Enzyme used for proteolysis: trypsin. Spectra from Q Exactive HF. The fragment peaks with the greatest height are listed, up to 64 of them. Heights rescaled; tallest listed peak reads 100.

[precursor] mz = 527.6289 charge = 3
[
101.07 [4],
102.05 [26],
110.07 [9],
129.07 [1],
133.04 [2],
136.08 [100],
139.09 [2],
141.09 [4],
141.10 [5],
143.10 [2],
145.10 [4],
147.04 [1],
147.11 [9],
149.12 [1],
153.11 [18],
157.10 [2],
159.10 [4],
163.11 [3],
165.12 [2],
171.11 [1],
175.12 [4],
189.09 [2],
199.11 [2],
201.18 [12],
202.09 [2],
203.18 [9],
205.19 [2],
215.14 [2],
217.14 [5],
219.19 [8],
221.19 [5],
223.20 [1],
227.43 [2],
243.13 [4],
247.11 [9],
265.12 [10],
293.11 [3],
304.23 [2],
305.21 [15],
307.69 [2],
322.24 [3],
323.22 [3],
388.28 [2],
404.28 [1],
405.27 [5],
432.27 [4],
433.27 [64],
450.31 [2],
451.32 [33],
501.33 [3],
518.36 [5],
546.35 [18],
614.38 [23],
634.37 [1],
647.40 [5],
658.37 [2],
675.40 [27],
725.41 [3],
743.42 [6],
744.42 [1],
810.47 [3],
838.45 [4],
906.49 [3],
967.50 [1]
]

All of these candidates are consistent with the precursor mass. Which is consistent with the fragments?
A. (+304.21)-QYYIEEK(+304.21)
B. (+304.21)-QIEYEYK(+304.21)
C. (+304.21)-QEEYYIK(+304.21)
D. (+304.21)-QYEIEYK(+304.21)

The answer is B. The number of matched b and y ions is 2 for A, 10 for B, 2 for C and 7 for D.

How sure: 99%
Interpreted peaks: 101.07: immonium Q; 102.05: immonium E; 136.08: immonium Y; 243.13: int. IE; 265.12: int. EY-CO; 293.11: int. EY; 305.21: whole tag; 307.69: y2²⁺; 405.27: a1; 433.27: b1; 451.32: y1; 518.36: a2; 546.35: b2; 614.38: y2; 647.40: a3; 658.37: b3-NH3; 675.40: b3; 725.41: y3-H2O; 743.42: y3; 810.47: a4; 838.45: b4; 906.49: y4; 967.50: b5